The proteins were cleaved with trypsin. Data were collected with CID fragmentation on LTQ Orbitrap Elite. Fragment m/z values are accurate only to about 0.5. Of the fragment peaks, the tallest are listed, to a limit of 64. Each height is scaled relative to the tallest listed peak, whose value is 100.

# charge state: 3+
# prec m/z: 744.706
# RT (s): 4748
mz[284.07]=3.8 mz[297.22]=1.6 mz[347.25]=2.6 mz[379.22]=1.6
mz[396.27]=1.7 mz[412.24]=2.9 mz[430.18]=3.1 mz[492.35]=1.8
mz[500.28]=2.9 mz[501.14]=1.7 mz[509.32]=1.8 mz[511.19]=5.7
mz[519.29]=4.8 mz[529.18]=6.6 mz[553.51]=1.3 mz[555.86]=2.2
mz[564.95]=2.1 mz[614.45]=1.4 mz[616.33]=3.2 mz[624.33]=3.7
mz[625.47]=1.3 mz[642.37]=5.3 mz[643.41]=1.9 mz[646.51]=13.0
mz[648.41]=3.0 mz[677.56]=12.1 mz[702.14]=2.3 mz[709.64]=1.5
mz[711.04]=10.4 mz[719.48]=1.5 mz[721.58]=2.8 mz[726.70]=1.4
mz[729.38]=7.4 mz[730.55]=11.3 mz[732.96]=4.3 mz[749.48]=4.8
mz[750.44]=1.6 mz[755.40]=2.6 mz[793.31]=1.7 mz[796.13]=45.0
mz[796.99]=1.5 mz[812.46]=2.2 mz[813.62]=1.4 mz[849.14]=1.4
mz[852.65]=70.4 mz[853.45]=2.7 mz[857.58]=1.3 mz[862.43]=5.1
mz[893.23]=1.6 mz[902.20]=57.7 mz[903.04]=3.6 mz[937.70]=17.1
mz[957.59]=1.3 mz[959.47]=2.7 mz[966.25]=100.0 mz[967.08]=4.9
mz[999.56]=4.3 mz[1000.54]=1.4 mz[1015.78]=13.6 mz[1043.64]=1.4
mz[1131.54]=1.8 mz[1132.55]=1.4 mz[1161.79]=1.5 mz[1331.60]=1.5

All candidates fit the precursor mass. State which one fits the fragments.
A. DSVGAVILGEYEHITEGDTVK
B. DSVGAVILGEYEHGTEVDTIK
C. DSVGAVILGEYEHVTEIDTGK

A.

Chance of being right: 0.99
Fragment annotation: 284.07: b3-H2O; 347.25: y3; 412.24: b5-H2O; 430.18: b5; 500.28: y9²⁺; 511.19: b6-H2O; 519.29: y5; 529.18: b6; 555.86: y10-H2O²⁺; 564.95: y10²⁺; 624.33: b7-H2O; 625.47: b7-H2O M+1; 642.37: b7; 643.41: b7 M+1; 646.51: y11²⁺; 648.41: y6; 677.56: y19³⁺ or b13-NH3²⁺; 711.04: y12²⁺; 730.55: y13-H2O²⁺; 749.48: y7; 750.44: y7 M+1; 755.40: b8; 796.13: y14²⁺; 812.46: b9; 813.62: b9 M+1; 852.65: y15²⁺; 862.43: y8; 902.20: y16²⁺; 937.70: y17²⁺; 966.25: y18²⁺; 999.56: y9; 1000.54: y9 M+1; 1015.78: y19²⁺